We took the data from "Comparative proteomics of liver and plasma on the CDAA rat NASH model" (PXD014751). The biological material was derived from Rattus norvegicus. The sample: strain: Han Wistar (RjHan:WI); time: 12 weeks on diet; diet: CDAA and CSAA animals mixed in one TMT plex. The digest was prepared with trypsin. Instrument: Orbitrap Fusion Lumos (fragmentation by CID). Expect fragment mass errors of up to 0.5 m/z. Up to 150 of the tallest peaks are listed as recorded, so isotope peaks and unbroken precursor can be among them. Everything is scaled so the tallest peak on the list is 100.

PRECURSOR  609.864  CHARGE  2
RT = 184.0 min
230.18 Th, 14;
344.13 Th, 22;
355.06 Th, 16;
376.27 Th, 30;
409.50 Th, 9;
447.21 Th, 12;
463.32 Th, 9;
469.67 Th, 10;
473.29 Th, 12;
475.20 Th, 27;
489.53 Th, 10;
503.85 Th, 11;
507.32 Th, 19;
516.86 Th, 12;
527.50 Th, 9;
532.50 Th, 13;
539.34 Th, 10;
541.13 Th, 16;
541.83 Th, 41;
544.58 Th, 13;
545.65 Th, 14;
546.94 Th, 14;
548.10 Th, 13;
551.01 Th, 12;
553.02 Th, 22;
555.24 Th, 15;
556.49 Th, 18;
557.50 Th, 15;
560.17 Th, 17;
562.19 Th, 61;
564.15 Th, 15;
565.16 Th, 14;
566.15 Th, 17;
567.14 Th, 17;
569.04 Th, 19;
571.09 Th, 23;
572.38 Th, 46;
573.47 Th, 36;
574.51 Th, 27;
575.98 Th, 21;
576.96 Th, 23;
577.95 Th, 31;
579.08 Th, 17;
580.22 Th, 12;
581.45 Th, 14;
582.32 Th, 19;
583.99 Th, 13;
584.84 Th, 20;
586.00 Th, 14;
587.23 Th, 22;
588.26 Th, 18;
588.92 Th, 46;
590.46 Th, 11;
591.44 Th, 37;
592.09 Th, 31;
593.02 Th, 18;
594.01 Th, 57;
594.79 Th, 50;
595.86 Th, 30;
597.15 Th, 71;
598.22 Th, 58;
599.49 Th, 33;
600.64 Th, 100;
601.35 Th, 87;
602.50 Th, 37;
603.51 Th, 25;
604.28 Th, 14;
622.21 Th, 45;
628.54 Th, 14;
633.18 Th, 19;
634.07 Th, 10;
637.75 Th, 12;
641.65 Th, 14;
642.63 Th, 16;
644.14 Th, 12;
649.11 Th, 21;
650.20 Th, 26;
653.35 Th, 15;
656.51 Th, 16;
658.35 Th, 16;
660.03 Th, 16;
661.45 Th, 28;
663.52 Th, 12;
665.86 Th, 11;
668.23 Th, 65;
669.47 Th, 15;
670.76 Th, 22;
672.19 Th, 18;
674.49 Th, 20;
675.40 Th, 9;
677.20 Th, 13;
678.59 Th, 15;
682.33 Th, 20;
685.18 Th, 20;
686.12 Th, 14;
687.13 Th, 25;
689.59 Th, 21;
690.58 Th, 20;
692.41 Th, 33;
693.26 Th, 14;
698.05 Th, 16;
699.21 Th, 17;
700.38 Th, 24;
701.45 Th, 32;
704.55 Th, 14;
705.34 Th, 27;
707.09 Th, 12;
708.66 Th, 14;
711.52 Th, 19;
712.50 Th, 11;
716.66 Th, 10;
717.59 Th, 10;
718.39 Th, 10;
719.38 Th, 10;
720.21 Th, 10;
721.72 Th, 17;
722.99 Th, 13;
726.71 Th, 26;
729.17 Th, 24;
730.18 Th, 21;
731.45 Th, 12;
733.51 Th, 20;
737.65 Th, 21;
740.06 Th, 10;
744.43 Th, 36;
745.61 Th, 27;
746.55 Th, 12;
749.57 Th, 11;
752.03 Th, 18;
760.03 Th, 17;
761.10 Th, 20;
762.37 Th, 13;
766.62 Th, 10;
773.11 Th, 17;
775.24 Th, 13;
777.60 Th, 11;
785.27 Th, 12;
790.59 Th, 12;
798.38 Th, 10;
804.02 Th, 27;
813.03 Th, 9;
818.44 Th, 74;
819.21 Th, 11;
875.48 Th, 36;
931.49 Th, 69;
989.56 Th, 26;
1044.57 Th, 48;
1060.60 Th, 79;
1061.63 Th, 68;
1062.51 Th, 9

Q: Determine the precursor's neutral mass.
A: 1217.713 Da, calculated as (m/z − 1.00728) × 2.

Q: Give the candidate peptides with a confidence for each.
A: {"(+229.16)-NMFPVLLR": "secure"}

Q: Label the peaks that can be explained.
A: 744.43 (y6), 875.48 (y7), 344.13 (b1), 475.20 (b2), 622.21 (b3), 818.44 (b5), 931.49 (b6), 1044.57 (b7), 447.21 (a2), 600.64 (prec-H2O++)

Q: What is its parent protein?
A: Cytochrome P450 2D3 (Cyp2d3, P12938), residues 228 to 235.

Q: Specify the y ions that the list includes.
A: y6 and y7.

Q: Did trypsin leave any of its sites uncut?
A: No, none.